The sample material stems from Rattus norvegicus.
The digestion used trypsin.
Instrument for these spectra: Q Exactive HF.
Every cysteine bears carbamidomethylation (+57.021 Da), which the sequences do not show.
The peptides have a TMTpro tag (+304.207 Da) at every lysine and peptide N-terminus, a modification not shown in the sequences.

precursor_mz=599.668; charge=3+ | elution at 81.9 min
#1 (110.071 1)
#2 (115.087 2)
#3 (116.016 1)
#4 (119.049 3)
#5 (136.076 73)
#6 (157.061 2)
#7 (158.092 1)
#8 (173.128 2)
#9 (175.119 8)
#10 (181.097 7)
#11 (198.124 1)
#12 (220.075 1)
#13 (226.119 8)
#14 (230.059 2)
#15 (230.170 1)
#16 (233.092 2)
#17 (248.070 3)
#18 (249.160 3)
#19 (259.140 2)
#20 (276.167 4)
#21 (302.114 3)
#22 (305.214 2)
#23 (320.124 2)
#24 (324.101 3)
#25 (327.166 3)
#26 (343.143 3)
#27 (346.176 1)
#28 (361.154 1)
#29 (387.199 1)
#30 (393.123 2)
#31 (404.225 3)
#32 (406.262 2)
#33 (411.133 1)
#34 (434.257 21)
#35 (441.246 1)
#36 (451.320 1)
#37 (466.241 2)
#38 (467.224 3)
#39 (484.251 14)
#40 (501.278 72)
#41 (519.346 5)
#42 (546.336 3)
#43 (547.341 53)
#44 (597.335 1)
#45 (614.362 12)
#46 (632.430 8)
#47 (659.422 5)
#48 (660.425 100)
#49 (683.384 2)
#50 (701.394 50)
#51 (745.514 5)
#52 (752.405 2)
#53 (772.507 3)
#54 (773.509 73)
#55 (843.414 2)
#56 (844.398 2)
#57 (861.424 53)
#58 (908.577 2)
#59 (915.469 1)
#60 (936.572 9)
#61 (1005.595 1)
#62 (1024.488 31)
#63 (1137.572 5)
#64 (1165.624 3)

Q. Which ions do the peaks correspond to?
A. 175.119 = y1 +R, 276.167 = y2 +T, 404.225 = y3 +Q, 501.278 = y4 +P, 614.362 = y5 +L, 701.394 = y6 +S, 861.424 = y7 +C, 1024.488 = y8 +Y, 1137.572 = y9 +L, 434.257 = b1 +E, 547.341 = b2 +L, 660.425 = b3 +L, 773.509 = b4 +L, 936.572 = b5 +Y, 158.092 = y1-NH3, 259.140 = y2-NH3, 387.199 = y3-NH3, 484.251 = y4-NH3, 597.335 = y5-NH3, 683.384 = y6-H2O, 843.414 = y7-H2O, 844.398 = y7-NH3, 1165.624 = b7-H2O, 406.262 = a1, 519.346 = a2, 632.430 = a3, 745.514 = a4, 908.577 = a5, 198.124 = internal PQ-CO, 220.075 = internal CS-CO, 226.119 = internal PQ, 230.059 = internal CS-H2O, 248.070 = internal CS, 324.101 = internal YC, 327.166 = internal PQT, 343.143 = internal CSL-H2O, 361.154 = internal CSL, 393.123 = internal YCS-H2O, 411.133 = internal YCS, 136.076 = imm. Y, 305.214 = intact tag

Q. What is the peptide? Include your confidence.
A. ELLLYCSLPQTR
Probability correct: 0.99

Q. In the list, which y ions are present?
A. y1, y2, y3, y4, y5, y6, y7, y8 and y9.